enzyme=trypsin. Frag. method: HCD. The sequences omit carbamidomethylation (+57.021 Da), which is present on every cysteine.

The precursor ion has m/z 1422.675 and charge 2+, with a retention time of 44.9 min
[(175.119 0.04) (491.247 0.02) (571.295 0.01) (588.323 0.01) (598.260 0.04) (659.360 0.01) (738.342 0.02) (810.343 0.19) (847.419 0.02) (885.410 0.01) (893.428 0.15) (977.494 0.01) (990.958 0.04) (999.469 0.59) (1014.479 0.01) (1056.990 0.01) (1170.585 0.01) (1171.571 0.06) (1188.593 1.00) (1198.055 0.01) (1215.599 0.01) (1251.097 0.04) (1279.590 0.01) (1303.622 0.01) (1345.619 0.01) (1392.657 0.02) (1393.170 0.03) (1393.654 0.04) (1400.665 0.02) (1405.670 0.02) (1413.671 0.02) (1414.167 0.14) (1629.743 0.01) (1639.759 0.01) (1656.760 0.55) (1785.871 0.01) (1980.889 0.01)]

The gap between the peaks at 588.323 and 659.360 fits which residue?
The residue matching the gap of 71.037 is alanine (A), residue mass 71.037.

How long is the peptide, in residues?
Residues: 23.

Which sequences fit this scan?
LTEFLQDPDRYYDPNGFNAHYLR (confident, 99%)

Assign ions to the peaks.
y1+: 175.12
b4+: 491.25
y4-NH3+: 571.30
y4+: 588.32
internal DRYY: 598.26
y5+: 659.36
internal PDRYYD: 810.34
b7+: 847.42
y14++: 893.43
y8+: 977.49
y16-NH3++: 990.96
y16++: 999.47
y17++: 1056.99
y10-NH3+: 1171.57
y10+: 1188.59
b10+: 1215.60
y20++: 1251.10
y11+: 1303.62
precursor-H2O++: 1413.67
precursor-NH3++: 1414.17
y13+: 1629.74
b13-NH3+: 1639.76
b13+: 1656.76
y14+: 1785.87
y16-NH3+: 1980.89

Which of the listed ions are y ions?
y1, y4, y5, y8, y10, y11, y13, y14, y16, y17 and y20.

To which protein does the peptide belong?
Galactosylceramide sulfotransferase (GAL3ST1, Q99999), residues 193 to 215.

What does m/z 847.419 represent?
The m/z 847.419 peak is b7+, meaning the first 7 residues (LTEFLQD), charge 1+.